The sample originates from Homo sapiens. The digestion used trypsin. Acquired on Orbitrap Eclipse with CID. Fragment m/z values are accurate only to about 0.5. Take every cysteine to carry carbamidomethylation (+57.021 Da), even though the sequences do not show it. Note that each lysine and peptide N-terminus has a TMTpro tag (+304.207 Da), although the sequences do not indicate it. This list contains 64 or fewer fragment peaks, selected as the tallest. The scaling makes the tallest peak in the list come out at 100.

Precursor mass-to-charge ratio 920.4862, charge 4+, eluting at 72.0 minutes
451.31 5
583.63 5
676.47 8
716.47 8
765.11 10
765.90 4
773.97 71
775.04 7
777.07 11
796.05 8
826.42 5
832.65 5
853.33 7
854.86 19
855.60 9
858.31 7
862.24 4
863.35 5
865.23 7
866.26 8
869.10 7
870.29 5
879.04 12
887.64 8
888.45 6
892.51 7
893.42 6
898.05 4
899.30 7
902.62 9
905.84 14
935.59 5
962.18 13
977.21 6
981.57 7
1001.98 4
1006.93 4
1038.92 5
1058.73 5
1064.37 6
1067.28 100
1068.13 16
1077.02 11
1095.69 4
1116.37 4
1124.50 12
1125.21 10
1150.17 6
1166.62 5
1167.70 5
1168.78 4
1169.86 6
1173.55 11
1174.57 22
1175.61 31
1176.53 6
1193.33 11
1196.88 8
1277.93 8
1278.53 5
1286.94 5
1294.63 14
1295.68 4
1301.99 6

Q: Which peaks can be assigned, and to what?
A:
451.31	y(1)
676.47	y(3)
773.97	b(10)^2+
777.07	y(11)^2+
796.05	y(19)^3+
832.65	y(4)
853.33	b(4)
854.86	y(13)^2+
879.04	b(12)^2+
905.84	y(14)^2+
935.59	b(13)^2+
962.18	y(15)^2+
981.57	b(5)
1067.28	y(17)^2+
1095.69	b(6)
1124.50	y(18)^2+
1166.62	b(7)
1167.70	b(7) 13C
1173.55	y(7)-NH3
1193.33	y(19)^2+
1294.63	b(8)
1295.68	b(8) 13C

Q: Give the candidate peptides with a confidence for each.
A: QFCLQNAQHDPLLTGVSSSTNPFRPQK
Probability: 99%

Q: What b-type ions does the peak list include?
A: b4, b5, b6, b7, b8, b10, b12 and b13.